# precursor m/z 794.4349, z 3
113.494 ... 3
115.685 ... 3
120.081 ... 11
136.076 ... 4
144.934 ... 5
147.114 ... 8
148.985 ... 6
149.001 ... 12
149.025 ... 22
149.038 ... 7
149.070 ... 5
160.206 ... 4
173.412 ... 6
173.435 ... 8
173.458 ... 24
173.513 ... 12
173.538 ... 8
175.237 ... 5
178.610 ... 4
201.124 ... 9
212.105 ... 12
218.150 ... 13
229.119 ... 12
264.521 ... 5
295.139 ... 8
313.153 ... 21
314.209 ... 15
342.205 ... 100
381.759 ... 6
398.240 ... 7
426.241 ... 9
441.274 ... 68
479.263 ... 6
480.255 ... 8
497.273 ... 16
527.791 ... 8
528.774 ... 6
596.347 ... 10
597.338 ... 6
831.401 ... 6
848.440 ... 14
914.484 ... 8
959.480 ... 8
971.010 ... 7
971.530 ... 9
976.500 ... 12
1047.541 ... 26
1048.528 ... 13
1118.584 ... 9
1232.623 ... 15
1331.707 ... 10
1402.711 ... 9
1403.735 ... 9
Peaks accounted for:
y1+	147.114
a2+	201.124
internal-PN	212.105
y2+	218.150
b2+	229.119
internal-PNT	313.153
a3+	314.209
b3+	342.205
internal-LAVN	398.240
b4+	441.274
internal-PNTLA	497.273
internal-PNTLAV	596.347
y8-NH3+	831.401
y8+	848.440
y18++	914.484
y9-NH3+	959.480
y19++	971.010
y9+	976.500
y10+	1047.541
y11+	1118.584
y12+	1232.623
y13+	1331.707
y14+	1402.711
Peptide call: [+27.9949]-SLLVIPNTLAVNAAQDSTDLVAK, 85%; alternatively other, 15%
PTMs: formylation on the N-terminus | Molecular formula: C104H177N27O36 | Theoretical neutral mass: 2380.2850 Da | Mass error: -0.9 ppm | Matched intensity: 63% | Bond coverage: 13 of 22 | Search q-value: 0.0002 | Source protein: T-complex protein 1 subunit alpha (TCP1, P17987) | Precursor neutral mass: 2380.283 Da | Residues whose order the peaks leave open: S1-L2, P6-L9, D16-V21

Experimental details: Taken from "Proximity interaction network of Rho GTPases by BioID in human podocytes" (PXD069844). This sample is of Homo sapiens origin. Doxycycline-induced BirA-Rho GTPase, 50 uM biotin 16 h, RIPA lysis, streptavidin pulldown, gel stacking band, trypsin digestion, nanoLC 3 h gradient, Orbitrap Fusion HCD, Mascot search. The sample: material: immortalized podocytes, streptavidin pulldown; treatment: BioID bait Cdc42; genotype: wild type. Digestion of the proteins employed trypsin. The instrument was Orbitrap Fusion.